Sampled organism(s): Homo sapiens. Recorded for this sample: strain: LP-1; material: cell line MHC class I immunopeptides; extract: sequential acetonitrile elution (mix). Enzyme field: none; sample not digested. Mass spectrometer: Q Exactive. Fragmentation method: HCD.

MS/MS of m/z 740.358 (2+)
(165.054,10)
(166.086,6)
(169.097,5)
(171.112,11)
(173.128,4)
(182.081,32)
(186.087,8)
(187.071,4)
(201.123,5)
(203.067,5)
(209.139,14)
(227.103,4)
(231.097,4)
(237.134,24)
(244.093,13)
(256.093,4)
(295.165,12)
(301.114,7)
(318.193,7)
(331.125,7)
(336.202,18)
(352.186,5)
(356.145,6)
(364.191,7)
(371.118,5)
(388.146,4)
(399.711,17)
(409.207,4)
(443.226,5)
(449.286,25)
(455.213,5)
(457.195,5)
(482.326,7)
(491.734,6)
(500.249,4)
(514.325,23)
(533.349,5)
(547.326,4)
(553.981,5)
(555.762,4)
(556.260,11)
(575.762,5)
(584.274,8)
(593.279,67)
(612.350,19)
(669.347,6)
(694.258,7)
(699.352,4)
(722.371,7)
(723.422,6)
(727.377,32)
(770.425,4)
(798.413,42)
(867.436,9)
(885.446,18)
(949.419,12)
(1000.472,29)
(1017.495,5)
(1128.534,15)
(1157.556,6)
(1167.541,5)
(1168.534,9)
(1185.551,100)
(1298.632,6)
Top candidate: HVVIYDASDQGLY (confidence 99%)
Modifications: none
Molecular formula: C67H98N16O22
Theoretical neutral mass: 1478.7042 Da
Explained intensity: 78%
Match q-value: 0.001
Protein match: 3-mercaptopyruvate sulfurtransferase (MPST, P25325)
Residues: 96-108
Taxon: Homo sapiens
Neutral mass: 1478.701 Da
Residues the ladder does not order: H1-V2
Peaks accounted for: [(182.081, "y(1) +Y"), (295.165, "y(2) +L"), (352.186, "y(3) +G"), (237.134, "b(2) +HV"), (336.202, "b(3) +V"), (449.286, "b(4) +I"), (612.350, "b(5) +Y"), (727.377, "b(6) +D"), (364.191, "b(6)++"), (798.413, "b(7) +A"), (399.711, "b(7)++"), (885.446, "b(8) +S"), (443.226, "b(8)++"), (1000.472, "b(9) +D"), (1128.534, "b(10) +Q"), (1185.551, "b(11) +G"), (593.279, "b(11)++"), (1298.632, "b(12) +L"), (318.193, "b(3)-H2O"), (867.436, "b(8)-H2O"), (491.734, "b(9)-H2O++"), (555.762, "b(10)-H2O++"), (556.260, "b(10)-NH3++"), (1167.541, "b(11)-H2O"), (1168.534, "b(11)-NH3"), (584.274, "b(11)-H2O++"), (209.139, "a(2)"), (1157.556, "a(11)"), (171.112, "internal GL"), (186.087, "internal QG"), (187.071, "internal DA"), (203.067, "internal SD"), (244.093, "internal DQ"), (301.114, "internal DQG"), (331.125, "internal SDQ"), (388.146, "internal SDQG")]